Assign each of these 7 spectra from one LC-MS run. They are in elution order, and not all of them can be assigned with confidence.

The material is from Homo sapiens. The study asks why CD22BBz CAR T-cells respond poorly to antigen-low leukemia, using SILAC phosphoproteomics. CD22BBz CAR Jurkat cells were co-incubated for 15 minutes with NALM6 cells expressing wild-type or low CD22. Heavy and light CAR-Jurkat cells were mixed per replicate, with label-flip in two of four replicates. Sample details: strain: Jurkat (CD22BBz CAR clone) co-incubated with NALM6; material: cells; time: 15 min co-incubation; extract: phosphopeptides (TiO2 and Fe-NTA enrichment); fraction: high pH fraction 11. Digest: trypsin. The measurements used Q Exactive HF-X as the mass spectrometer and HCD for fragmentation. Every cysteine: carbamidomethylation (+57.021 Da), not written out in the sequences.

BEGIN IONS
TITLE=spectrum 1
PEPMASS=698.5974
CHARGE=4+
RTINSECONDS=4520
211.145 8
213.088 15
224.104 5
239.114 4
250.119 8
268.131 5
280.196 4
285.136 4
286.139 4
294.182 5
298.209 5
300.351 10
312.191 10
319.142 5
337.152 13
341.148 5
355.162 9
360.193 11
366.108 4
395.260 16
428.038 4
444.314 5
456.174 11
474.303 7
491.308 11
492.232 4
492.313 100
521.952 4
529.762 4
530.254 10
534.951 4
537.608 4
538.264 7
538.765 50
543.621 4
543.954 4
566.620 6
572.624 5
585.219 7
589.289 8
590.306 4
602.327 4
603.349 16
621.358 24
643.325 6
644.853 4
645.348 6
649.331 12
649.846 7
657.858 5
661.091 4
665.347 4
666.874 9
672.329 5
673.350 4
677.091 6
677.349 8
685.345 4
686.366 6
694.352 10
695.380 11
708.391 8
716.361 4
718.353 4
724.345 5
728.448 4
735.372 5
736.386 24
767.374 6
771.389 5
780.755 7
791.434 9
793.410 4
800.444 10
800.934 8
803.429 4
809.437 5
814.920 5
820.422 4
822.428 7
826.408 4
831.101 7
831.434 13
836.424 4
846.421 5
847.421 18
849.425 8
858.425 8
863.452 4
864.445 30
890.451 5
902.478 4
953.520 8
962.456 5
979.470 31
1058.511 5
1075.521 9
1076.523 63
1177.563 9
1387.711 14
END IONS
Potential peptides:
1. S[+79.9663]PTSPSHLTHFK[+4.0251]PLTPDQDEPPFK[+4.0251] [possible]
2. SPTS[+79.9663]PSHLTHFK[+4.0251]PLTPDQDEPPFK[+4.0251] [possible]
3. SPTSPS[+79.9663]HLTHFK[+4.0251]PLTPDQDEPPFK[+4.0251] [unlikely]
Same sequence; the site is what is uncertain.
Marked peaks for the first candidate:
mz,ion
211.145,int. PL
213.088,int. PD
239.114,int. TH
268.131,b3-H3PO4
280.196,y2-H2O
285.136,int. HF
286.139,int. PTS
294.182,int. PLT-H2O
298.209,y2
312.191,int. PLT
341.148,int. PDQ
355.162,b4-H3PO4
366.108,b3
395.260,y3
444.314,int. K[+4.0251]PLT
456.174,int. PDQD
474.303,y4-H2O
492.313,y4
529.762,y9-H2O++
530.254,y9-NH3++
538.765,y9++
572.624,b15+++
585.219,int. PDQDE
589.289,y10++
603.349,y5-H2O
621.358,y5
643.325,b17+++
685.345,y12-H2O++
694.352,y12++
724.345,b19+++
736.386,y6
809.437,y21+++
846.421,y7-H2O
847.421,y7-NH3
849.425,b15-H2O++
858.425,b15++
864.445,y7
890.451,b9-H3PO4
902.478,y15++
962.456,y8-NH3
979.470,y8
1058.511,y9-H2O
1076.523,y9
1177.563,y10
1387.711,y12

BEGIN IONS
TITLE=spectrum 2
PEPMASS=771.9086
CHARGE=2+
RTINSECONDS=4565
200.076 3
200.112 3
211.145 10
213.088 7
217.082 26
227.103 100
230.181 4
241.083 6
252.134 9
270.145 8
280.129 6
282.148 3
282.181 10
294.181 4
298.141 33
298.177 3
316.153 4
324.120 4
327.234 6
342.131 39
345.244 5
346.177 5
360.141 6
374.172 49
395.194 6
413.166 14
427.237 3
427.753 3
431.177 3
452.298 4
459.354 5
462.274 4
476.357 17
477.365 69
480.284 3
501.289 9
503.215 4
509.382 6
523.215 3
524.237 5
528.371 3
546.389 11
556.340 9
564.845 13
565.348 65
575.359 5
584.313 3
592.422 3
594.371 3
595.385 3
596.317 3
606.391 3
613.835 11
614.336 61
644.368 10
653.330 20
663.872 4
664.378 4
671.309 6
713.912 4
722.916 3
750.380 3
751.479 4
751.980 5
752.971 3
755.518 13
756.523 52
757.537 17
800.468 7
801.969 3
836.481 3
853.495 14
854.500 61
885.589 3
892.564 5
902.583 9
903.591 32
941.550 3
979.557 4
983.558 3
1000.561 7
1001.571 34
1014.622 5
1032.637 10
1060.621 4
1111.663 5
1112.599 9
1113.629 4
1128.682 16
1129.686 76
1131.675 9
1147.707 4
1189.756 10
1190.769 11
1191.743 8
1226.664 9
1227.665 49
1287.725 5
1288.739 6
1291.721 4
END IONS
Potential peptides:
1. ESVPEFPLS[+79.9663]PPK[+4.0251]K[+4.0251] [confident]
Mods: phosphorylation on S9, a SILAC label on K12 and a SILAC label on K13
Marked peaks:
mz,ion
211.145,int. PL
217.082,b2
227.103,int. PE
230.181,int. PK[+4.0251]
298.141,b3-H2O
316.153,b3
327.234,int. PPK[+4.0251]
374.172,int. PEF
395.194,b4-H2O
427.753,y7++
452.298,y8-H3PO4++
459.354,y4-H2O
477.365,y4
501.289,y8++
524.237,b5-H2O
546.389,y5-H3PO4
565.348,y10-H3PO4++
584.313,int. PEFPL
614.336,y10++
644.368,y5
663.872,y11++
664.378,y11++ isotope
671.309,b6-H2O
722.916,precursor-H3PO4++
756.523,y7-H3PO4
854.500,y7
903.591,y8-H3PO4
983.558,y8-H2O
1001.571,y8
1032.637,y9-H3PO4
1112.599,y9-H2O
1129.686,y10-H3PO4
1227.665,y10

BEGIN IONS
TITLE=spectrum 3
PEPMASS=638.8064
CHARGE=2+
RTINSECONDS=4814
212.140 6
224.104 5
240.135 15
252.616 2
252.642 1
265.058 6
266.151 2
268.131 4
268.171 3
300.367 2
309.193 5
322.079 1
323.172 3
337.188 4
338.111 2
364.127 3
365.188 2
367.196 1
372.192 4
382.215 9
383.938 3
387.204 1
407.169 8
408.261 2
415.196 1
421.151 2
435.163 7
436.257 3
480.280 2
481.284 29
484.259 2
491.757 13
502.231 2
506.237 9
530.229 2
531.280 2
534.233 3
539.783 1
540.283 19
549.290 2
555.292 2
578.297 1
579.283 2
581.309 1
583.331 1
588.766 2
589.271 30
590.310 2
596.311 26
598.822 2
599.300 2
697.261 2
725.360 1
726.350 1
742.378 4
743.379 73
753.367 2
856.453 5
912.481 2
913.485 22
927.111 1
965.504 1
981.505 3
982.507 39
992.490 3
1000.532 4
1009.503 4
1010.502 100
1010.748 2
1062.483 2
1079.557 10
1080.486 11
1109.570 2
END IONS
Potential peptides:
1. VPS[+79.9663]GIFDVNSR[+6.0201] [confident]
Mods: phosphorylation on S3 and a heavy SILAC label on R11
Marked peaks:
mz,ion
265.058,int. PS[+79.9663]
266.151,b3-H3PO4
268.171,y2
322.079,int. PS[+79.9663]G
323.172,b4-H3PO4
338.111,int. S[+79.9663]GI
364.127,b3
365.188,y3-NH3
372.192,y6++
382.215,y3
421.151,b4
435.163,int. PS[+79.9663]GI
436.257,b5-H3PO4
481.284,y4
491.757,y9-H3PO4++
506.237,a5
534.233,b5
540.283,y10-H3PO4++
578.297,y5-H2O
579.283,y5-NH3
583.331,b6-H3PO4
589.271,y10++
596.311,y5
697.261,int. PS[+79.9663]GIFD
726.350,y6-NH3
743.379,y6
913.485,y8
982.507,y9-H3PO4
1062.483,y9-H2O
1079.557,y10-H3PO4
1080.486,y9

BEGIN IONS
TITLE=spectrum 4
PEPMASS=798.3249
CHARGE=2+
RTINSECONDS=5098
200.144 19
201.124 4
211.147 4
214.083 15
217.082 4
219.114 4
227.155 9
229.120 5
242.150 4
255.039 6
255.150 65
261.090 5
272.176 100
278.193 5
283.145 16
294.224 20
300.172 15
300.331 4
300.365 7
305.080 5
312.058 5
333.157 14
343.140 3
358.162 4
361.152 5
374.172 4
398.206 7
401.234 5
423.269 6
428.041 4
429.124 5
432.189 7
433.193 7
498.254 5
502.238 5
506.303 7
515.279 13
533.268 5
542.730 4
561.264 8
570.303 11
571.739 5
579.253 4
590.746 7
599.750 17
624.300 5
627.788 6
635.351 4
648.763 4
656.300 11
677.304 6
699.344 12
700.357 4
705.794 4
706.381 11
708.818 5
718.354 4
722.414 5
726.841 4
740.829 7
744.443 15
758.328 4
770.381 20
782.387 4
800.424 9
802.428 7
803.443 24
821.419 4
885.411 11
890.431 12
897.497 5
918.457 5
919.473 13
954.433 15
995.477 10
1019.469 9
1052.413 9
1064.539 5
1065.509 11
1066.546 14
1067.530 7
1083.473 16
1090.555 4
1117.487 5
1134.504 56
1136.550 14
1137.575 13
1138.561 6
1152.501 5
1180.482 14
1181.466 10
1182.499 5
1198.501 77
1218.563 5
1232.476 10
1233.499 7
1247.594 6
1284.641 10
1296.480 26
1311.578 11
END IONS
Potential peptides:
1. WLDES[+79.9663]DAEM[+15.9949]ELR[+6.0201] [confident]
Mods: phosphorylation on S5, oxidation on M9 and a heavy SILAC label on R12
Marked peaks:
mz,ion
272.176,a2
294.224,y2
300.172,b2
358.162,int. LDE
423.269,y3
506.303,y4-CH4SO
570.303,y4
599.750,y10-H3PO4++
635.351,y5-CH4SO
656.300,y11-H3PO4++
699.344,y5
706.381,y6-CH4SO
770.381,y6
885.411,y7
954.433,y8-H3PO4
1052.413,y8
1083.473,y9-H3PO4
1181.466,y9
1198.501,y10-H3PO4
1232.476,y10-CH4SO
1296.480,y10
1311.578,y11-H3PO4

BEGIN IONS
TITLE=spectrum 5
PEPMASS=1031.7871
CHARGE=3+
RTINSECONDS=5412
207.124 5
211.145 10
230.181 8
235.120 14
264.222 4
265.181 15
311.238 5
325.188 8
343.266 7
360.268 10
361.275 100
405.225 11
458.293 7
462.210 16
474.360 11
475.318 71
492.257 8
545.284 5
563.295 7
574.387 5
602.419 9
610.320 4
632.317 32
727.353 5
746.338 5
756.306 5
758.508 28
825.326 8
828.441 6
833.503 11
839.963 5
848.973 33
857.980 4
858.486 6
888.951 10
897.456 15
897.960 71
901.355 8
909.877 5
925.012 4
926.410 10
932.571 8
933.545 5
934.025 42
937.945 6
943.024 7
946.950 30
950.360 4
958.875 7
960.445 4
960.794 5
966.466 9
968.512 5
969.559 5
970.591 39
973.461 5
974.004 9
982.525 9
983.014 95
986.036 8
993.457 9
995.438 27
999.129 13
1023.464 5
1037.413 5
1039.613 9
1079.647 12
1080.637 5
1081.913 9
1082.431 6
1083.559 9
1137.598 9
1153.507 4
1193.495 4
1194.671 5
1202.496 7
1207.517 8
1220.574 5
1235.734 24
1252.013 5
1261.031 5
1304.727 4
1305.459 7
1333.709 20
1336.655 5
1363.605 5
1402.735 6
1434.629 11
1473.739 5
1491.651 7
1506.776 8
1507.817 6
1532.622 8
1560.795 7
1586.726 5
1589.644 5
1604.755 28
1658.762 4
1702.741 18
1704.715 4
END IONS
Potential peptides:
1. K[+4.0251]PVNYSQFDHS[+79.9663]DS[+79.9663]DDDFVSATVPLNK[+4.0251] [likely]
Marked peaks:
mz,ion
230.181,b2
265.181,y2
311.238,b3-H2O
458.293,y4-NH3
475.318,y4
574.387,y5
833.503,y8
901.355,b15-H3PO4++
932.571,y9
958.875,b16-H3PO4++
968.512,b8
999.129,precursor-H3PO4+++
1079.647,y10
1194.671,y11
1261.031,b22-H3PO4++

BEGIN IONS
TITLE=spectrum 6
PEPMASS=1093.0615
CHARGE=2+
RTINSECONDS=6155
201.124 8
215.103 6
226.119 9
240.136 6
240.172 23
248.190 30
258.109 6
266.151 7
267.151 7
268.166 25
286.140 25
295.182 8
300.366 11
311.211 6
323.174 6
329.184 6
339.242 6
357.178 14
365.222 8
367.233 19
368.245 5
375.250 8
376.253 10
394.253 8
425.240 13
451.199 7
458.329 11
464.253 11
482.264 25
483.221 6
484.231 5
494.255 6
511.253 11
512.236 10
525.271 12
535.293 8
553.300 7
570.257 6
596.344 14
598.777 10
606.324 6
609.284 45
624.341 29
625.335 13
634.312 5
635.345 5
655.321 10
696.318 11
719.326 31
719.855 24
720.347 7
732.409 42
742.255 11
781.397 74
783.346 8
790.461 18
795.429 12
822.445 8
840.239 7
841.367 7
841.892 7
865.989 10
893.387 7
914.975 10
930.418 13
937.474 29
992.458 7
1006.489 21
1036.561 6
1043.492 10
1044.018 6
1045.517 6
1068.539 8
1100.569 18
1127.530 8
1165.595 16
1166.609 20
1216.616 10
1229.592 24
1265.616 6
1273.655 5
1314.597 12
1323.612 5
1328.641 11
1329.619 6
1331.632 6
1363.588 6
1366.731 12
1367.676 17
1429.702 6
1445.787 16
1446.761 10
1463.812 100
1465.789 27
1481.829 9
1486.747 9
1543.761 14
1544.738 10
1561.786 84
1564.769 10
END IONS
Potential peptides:
1. VDAAPGIPPAVESIQDS[+79.9663]PLPK[+4.0251] [confident]
Mods: phosphorylation on S17 and a SILAC label on K21
Marked peaks:
mz,ion
215.103,b2
226.119,int. APG
240.136,int. AAP
248.190,y2
258.109,int. DAA
266.151,int. PPA
268.166,int. PGI
286.140,b3
329.184,a4
357.178,b4
365.222,int. PGIP
458.329,y4
511.253,b6
596.344,a7
606.324,b7-H2O
624.341,b7
732.409,y14-H3PO4++
781.397,y14++
865.989,y17-H3PO4++
914.975,y17++
1068.539,y9
1367.676,y12
1463.812,y14-H3PO4
1543.761,b16-NH3
1561.786,y14

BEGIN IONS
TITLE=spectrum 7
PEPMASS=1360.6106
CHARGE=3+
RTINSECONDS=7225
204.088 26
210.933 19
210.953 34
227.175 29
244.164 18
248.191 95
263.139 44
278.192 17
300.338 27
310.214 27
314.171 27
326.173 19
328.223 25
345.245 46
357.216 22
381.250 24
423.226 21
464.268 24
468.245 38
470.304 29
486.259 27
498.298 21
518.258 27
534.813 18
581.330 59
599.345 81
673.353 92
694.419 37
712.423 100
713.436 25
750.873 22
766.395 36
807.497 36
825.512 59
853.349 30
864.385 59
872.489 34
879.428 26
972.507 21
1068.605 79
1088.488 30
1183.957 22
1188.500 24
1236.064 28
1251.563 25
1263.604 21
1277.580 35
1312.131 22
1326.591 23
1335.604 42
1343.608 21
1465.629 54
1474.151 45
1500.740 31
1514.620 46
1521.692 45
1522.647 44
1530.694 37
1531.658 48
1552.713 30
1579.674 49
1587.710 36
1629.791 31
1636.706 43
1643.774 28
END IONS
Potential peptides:
1. LLTAAELLLDY[+79.9663]DTGSEEAEEGAES[+79.9663]SQEPVAHTVSEPK[+4.0251] [unlikely]
2. LLTAAELLLDY[+79.9663]DTGSEEAEEGAESS[+79.9663]QEPVAHTVSEPK[+4.0251] [unlikely]
3. LLTAAELLLDYDTGSEEAEEGAES[+79.9663]S[+79.9663]QEPVAHTVSEPK[+4.0251] [unlikely]
4. LLTAAELLLDYDTGS[+79.9663]EEAEEGAES[+79.9663]SQEPVAHTVSEPK[+4.0251] [unlikely]
Same sequence; the site is what is uncertain.
Marked peaks for the first candidate:
mz,ion
227.175,b2
248.191,y2
310.214,b3-H2O
314.171,int. AEL
326.173,int. EPV
328.223,b3
357.216,int. LTAA
381.250,b4-H2O
464.268,y4
470.304,b5
534.813,y10++
581.330,b6-H2O
599.345,b6
694.419,b7-H2O
712.423,b7
807.497,b8-H2O
825.512,b8
872.489,y8
1068.605,y10
1326.591,y25-NH3++
1343.608,y26-H3PO4++
1522.647,y28-H3PO4++